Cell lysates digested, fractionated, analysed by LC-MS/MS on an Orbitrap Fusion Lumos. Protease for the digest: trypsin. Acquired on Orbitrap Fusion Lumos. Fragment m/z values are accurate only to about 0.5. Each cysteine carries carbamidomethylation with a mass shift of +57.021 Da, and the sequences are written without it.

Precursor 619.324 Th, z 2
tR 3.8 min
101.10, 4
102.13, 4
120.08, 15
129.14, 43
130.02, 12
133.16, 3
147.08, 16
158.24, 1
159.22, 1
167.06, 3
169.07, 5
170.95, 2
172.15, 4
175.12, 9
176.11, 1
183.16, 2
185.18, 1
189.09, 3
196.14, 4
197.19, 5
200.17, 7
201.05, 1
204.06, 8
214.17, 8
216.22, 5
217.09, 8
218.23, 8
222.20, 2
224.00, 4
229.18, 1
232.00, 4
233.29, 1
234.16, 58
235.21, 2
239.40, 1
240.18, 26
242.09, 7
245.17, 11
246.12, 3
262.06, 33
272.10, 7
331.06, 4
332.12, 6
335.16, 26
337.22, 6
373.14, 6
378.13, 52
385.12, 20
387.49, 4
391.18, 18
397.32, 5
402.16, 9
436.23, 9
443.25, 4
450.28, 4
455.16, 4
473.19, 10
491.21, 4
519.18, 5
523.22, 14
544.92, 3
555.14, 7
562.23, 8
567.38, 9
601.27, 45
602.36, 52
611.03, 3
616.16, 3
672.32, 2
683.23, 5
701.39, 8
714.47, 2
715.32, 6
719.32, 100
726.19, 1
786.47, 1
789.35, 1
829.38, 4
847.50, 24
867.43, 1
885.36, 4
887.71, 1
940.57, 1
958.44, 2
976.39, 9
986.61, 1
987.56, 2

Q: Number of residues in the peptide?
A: Its length is 11 residues.

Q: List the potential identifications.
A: NFEKPVSTTSK
Estimated probability: 0.99
Other candidates: n/a

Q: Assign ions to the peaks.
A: immonium F (120.08); y1-H2O (129.14); y1 (147.08); y2-NH3 (217.09); y2 (234.16); b2-NH3 (245.17); b2 (262.06); y3 (335.16); b3-H2O (373.14); b3 (391.18); y4 (436.23); a4 (491.21); b4 (519.18); y5 (523.22); y10^2+ (562.23); b5 (616.16); y7-H2O (701.39); b6 (715.32); y7 (719.32); y8-H2O (829.38); y8 (847.50); b8-H2O (885.36); y9-H2O (958.44); y9 or a9 (976.39)

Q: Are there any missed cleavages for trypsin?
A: There are none.

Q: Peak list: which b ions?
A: b2, b3, b4, b5 and b6.

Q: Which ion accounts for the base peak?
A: Peak m/z 719.32 -> y7: the last 7 residues (PVSTTSK), charge 1+.